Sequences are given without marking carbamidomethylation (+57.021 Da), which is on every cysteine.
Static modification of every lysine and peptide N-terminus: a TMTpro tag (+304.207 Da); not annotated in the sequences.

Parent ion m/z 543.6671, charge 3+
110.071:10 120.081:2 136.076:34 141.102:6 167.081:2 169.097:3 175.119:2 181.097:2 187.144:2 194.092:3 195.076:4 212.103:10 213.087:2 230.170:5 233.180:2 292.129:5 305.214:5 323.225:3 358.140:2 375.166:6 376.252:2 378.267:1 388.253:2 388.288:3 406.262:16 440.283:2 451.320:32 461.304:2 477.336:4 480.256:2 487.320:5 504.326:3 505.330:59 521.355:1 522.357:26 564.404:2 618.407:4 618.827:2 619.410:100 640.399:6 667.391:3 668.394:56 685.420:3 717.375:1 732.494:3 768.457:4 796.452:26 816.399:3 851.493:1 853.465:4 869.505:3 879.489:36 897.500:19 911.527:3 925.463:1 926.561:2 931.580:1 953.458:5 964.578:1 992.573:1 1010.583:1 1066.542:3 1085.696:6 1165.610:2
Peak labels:
mz,ion
451.320,y1 +K
522.357,y2 +A
619.410,y3 +P
732.494,y4 +L
406.262,b1 +T
505.330,b2 +V
668.394,b3 +Y
796.452,b4 +Q
897.500,b5 +T
1010.583,b6 +L
487.320,b2-H2O
879.489,b5-H2O
992.573,b6-H2O
378.267,a1
477.336,a2
640.399,a3
768.457,a4
869.505,a5
141.102,int PA-CO
169.097,int PA
292.129,int YQ
136.076,imm(Y)
305.214,tag ion
Proposed peptide: TVYQTLPAK (99%)
Modified residues: only the fixed ones
Calculated mass: 1627.9794 Da
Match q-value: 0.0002
Protein: Oxysterol-binding protein (Osbp2, D3ZHG4)
Observed mass: 1627.979 Da
Order taken from the database: none
Further peaks fit a co-eluting peptide: EMGGHHIVALCVLK (4+), giving y2 564.404, b5 816.399, b6 953.458, b7 1066.542, b8 1165.610

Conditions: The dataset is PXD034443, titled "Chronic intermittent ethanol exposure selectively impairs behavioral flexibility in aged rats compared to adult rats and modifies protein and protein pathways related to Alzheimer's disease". Sample species: Rattus norvegicus. Sample details: material: hippocampus; time: young adult (8 weeks old at start); tmt mix: ethanol gavage and water gavage rats; fraction: 12. Proteolysis: trypsin. Acquisition instrument: Q Exactive HF.